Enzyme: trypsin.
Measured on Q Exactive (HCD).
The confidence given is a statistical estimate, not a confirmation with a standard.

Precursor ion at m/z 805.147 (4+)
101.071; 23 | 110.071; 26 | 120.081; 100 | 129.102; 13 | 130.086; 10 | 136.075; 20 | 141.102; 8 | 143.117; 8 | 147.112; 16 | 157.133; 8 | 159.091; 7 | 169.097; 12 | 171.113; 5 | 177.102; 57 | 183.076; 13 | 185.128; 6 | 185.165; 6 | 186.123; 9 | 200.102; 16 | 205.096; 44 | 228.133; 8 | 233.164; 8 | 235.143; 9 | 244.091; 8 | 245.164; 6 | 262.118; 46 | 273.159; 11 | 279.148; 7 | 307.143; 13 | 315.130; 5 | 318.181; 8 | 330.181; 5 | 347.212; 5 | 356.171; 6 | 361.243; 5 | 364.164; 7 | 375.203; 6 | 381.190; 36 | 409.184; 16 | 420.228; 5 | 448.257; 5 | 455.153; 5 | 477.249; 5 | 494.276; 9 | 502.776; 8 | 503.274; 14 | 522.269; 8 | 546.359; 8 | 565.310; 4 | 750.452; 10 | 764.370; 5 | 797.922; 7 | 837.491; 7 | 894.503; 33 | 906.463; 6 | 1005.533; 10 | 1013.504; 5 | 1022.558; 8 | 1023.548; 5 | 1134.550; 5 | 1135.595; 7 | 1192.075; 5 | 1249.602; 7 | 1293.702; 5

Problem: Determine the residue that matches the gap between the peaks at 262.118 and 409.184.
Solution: That is a gap of 147.066, so it matches phenylalanine (F) (residue mass 147.068).

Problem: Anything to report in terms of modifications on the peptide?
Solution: Yes, the peptide carries carbamidomethylation on K27.

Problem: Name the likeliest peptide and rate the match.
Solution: GFGFIAQDNGGQDVFAHYSAIQGSGFK(+57.02)TLK
Probability correct: 90%
Other contenders: none

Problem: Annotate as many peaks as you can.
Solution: imm(Q) 101.071 | imm(H) 110.071 | imm(F) 120.081 | y1-H2O 129.102 | y1-NH3 130.086 | imm(Y) 136.075 | y1 147.112 | int IA-CO 157.133 | a2 177.102 | int IA 185.128 | int AQ 200.102 | b2 205.096 | int QD 244.091 | b3 262.118 | int AQD 315.130 | int GFI 318.181 | y5 2+ 347.212 | int FAH 356.171 | y3 361.243 | a4 381.190 | b4 409.184 | a5 494.276 | y9-H2O 2+ 502.776 | y9-NH3 2+ 503.274 | b5 522.269 | y4 546.359 | y6 750.452 | y7 837.491 | y8 894.503 | y16 2+ 906.463 | y9-NH3 1005.533 | y18 2+ 1013.504 | y9 1022.558 | y12 1293.702

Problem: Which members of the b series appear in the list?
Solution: b2, b3, b4 and b5.

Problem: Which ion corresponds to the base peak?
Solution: That's imm(F) at m/z 120.081, in other words the immonium ion of phenylalanine.